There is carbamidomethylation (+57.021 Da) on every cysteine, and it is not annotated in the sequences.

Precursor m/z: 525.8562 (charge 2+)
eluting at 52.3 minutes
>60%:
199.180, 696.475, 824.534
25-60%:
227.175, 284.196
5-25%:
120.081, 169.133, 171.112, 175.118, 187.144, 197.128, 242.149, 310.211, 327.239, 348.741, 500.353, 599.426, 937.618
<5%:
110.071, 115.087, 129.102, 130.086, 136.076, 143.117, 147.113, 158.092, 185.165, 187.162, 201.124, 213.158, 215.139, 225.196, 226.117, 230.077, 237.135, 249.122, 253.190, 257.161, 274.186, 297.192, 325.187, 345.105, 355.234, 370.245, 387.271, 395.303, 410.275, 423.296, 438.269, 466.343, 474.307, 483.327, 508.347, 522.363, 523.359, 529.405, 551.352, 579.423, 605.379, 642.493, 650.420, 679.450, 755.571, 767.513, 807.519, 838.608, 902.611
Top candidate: LLGAPVLLVR (99%)
Elemental formula: C50H91N13O11
Calculated mass: 1049.6961 Da
Error: +1.7 ppm
Bonds covered: 9 of 9
Annotated peaks: y1 = 175.118, y2 = 274.186, y3 = 387.271, y4 = 500.353, y5 = 599.426, y6 = 696.475, y6++ = 348.741, y7 = 767.513, y8 = 824.534, y9 = 937.618, b2 = 227.175, b3 = 284.196, b4 = 355.234, b6 = 551.352, y1-NH3 = 158.092, y2-NH3 = 257.161, y3-NH3 = 370.245, y4-NH3 = 483.327, y6-NH3 = 679.450, a2 = 199.180, a4 = 327.239, a6 = 523.359, LG-CO internal = 143.117, PV-CO internal = 169.133, LG internal = 171.112, VL-CO internal = 185.165, PV internal = 197.128, VL internal = 213.158, GAP internal = 226.117, LGA internal = 242.149, PVL internal = 310.211, GAPV internal = 325.187, PVLL internal = 423.296, PVLLV internal = 522.363

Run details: Cleaved with trypsin. MS/MS on Q Exactive, fragmentation by HCD.